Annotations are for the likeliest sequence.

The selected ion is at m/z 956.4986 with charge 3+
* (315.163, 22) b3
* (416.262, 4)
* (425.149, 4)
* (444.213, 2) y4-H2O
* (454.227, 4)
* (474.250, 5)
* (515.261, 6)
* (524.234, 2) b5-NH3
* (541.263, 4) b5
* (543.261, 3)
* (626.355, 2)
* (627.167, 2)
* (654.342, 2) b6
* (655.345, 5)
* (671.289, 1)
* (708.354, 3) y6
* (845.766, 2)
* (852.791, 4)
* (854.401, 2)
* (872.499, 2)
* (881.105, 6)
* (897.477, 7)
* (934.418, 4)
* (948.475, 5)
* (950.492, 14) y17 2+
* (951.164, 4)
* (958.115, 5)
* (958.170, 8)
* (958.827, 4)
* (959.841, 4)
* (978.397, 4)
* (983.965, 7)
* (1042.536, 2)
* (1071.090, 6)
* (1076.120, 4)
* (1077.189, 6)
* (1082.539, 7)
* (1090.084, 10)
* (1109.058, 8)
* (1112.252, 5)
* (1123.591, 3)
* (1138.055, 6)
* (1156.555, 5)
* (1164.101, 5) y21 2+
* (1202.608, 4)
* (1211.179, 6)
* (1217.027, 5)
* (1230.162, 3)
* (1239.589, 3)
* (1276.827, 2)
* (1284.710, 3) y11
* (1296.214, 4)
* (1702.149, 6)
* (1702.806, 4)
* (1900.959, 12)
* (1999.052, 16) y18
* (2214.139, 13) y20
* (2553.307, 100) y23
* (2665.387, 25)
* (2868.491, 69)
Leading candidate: NSLPELSQVEANSTLLNVHIVFEGEK
ID confidence: 90%
Mods: none; Molecular formula: C126H203N33O43; Precursor mass error: +0.9 ppm; Matched intensity: 37%; Bonds covered: 7 of 25; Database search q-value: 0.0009; Observed mass: 2866.474 Da; Order not shown by the fragments: N1-L3, P4-E5, S7-Q8, E10-L15, L16-I20, V21-K26

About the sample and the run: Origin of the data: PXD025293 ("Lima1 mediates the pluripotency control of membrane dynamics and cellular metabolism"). Organism of origin: Mus musculus. Sample details: treatment: proximity-dependent biotinylation of Lima1 interactors; extract: anti-biotin antibody enrichment of biotinylated peptides. The digesting enzyme was trypsin. Mass spectrometer: timsTOF Pro. Charge deconvolution was applied to those fragments whose charge was readable.